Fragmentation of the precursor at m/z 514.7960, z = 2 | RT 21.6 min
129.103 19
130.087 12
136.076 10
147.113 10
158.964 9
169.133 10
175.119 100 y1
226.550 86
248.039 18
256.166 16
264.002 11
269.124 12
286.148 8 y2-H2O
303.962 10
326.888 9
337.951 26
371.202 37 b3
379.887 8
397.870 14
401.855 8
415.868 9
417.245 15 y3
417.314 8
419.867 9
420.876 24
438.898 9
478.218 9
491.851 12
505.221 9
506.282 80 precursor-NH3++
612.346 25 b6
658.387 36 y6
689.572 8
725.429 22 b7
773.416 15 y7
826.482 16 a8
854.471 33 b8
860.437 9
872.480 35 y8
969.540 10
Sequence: RVDAAVLER
How sure: 99%
Mods: none; Molecular formula: C43H77N15O14; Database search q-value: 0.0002; Precursor neutral mass: 1027.577 Da

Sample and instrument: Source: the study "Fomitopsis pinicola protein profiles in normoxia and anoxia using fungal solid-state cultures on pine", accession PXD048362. The material is from Fomitopsis pinicola. Proteins were subjected to digestion with trypsin. The measurements were made on Orbitrap Exploris 480.